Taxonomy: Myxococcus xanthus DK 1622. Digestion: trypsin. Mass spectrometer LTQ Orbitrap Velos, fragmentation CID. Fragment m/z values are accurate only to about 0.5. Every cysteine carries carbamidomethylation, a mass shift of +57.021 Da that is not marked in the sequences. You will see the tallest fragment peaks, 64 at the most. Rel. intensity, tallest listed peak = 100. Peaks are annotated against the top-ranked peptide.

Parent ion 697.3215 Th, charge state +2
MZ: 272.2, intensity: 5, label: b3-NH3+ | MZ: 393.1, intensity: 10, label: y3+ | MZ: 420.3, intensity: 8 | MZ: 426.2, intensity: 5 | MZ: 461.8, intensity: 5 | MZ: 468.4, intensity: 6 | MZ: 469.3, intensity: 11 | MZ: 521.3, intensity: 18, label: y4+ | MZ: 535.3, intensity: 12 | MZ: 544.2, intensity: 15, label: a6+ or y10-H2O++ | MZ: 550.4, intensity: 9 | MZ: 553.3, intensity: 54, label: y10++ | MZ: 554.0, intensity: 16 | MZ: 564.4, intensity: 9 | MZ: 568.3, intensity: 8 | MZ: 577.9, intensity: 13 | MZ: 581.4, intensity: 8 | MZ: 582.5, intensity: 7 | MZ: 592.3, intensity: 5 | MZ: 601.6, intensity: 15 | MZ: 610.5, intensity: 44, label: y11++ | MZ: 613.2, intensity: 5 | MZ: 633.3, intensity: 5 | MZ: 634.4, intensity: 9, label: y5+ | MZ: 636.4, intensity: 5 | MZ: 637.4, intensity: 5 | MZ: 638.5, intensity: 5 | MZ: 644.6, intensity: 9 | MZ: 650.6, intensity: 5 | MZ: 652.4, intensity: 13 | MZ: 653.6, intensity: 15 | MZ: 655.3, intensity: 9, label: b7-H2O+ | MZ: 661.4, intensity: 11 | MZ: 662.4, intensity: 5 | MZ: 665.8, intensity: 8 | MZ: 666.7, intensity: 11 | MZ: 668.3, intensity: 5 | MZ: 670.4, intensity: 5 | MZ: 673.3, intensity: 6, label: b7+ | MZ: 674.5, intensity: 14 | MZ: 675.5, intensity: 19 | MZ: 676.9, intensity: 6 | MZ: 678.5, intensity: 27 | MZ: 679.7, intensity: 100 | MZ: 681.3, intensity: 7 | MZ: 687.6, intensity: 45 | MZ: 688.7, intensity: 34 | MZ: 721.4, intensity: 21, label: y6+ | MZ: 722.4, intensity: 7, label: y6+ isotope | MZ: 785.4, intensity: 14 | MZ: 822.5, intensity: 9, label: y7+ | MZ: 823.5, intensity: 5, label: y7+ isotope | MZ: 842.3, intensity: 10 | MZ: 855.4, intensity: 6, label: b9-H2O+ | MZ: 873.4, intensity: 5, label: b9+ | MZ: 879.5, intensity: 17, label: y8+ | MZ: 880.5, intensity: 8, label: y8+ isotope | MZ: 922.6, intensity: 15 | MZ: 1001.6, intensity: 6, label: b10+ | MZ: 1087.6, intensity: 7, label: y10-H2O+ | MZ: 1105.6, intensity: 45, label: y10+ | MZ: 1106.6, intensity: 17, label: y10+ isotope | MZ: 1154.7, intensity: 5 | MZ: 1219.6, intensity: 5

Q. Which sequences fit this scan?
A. SSNPEGTSLQMSR (prob. 99%)

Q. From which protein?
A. Orotidine 5'-phosphate decarboxylase (pyrF, P24220), residues 157 to 169.

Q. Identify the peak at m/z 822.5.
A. The ion at m/z 822.5 is y7+, corresponding to the last 7 residues (TSLQMSR), charge 1+.

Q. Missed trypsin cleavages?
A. None were missed.